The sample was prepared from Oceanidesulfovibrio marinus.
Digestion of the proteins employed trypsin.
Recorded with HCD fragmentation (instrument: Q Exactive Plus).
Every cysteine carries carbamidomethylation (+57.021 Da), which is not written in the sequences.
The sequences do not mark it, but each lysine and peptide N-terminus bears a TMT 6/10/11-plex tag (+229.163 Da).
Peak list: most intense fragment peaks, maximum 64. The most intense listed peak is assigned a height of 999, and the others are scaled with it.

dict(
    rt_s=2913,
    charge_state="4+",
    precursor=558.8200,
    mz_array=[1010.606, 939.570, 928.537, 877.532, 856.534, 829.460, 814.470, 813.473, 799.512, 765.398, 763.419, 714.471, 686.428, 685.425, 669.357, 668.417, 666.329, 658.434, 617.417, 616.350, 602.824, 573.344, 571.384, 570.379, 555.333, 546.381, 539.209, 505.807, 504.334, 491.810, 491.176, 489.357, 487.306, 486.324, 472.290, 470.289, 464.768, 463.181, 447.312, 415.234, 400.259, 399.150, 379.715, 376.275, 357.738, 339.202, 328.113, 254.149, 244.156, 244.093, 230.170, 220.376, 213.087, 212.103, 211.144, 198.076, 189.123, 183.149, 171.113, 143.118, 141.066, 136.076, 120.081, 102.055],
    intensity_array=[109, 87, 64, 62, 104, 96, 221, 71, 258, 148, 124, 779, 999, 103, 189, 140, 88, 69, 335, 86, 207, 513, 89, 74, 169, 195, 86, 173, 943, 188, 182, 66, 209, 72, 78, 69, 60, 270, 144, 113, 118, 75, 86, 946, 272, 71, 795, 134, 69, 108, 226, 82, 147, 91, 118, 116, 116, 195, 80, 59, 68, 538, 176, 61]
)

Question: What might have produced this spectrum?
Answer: ELTIIGTAPDDYPLQK
Posterior probability: 99%
Other contenders: none found

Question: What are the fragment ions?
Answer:
- Imm-E, 102.06
- Imm-Y, 136.08
- int(IG-CO), 143.12
- int(IG), 171.11
- int(PL-CO), 183.15
- int(PL), 211.14
- int(PD), 213.09
- whole tag, 230.17
- y2-NH3++, 244.16
- int(PDD), 328.11
- int(PLQ), 339.20
- y4++, 357.74
- y1, 376.28
- int(APDD), 399.15
- y2-H2O, 486.32
- y2-NH3, 487.31
- int(PDDY), 491.18
- y2, 504.33
- b3-H2O, 555.33
- b3, 573.34
- y8++, 602.82
- y3, 617.42
- a4, 658.43
- b4-H2O, 668.42
- b4, 686.43
- y4, 714.47
- y12-NH3++, 765.40
- b5, 799.51
- b6, 856.53
- y5, 877.53
- b7-H2O, 939.57
- b8-H2O, 1010.61

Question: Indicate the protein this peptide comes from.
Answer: Asparagine--tRNA ligase (asnS, A0A6P1ZBL7), residues 93 to 108.

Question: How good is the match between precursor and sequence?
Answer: The deviation from the calculated m/z of 558.8187 is +2.4 ppm.

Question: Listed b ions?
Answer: b3, b4, b5 and b6.